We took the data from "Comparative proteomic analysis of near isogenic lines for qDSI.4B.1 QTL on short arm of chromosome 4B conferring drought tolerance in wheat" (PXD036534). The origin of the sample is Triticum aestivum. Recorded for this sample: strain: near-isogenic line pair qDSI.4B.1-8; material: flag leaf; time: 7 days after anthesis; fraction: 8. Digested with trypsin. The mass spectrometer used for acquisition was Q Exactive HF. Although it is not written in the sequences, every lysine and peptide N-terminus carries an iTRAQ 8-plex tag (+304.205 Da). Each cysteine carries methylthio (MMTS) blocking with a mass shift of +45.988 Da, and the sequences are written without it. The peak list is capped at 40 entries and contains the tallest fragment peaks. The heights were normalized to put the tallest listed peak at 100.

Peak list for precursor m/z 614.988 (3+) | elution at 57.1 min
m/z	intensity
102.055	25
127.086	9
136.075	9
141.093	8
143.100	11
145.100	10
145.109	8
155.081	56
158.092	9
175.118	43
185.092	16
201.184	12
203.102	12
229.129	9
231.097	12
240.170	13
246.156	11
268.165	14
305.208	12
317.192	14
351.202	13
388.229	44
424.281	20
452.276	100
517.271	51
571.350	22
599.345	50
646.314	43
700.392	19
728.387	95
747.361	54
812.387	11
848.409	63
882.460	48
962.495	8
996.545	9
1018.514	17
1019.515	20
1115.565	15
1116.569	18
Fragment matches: {"175.118": "y1 +R", "246.156": "y2 +A", "317.192": "y3 +A", "388.229": "y4 +A", "517.271": "y5 +E", "646.314": "y6 +E", "747.361": "y7 +T", "848.409": "y8 +T", "1018.514": "y10 +GL", "1115.565": "y11 +P", "452.276": "b1 +F", "599.345": "b2 +F", "728.387": "b3 +E", "882.460": "b5 +PG", "158.092": "y1-NH3", "229.129": "y2-NH3", "424.281": "a1", "571.350": "a2", "700.392": "a3", "127.086": "int(PG-CO)", "155.081": "int(PG)", "185.092": "int(TT-H2O)", "203.102": "int(TT)", "231.097": "int(TE)", "268.165": "int(PGL)", "102.055": "E immonium", "1019.515": "y10 iso1", "1116.569": "y11 iso1"}
Suggested sequence: FFEPGLTTEEAAAR
Reliability: 0.99
Competing matches: n/a
Calculated mass: 1841.9466 Da
Bonds covered: 13 of 13
Neutral mass: 1841.942 Da
Order taken from the database: none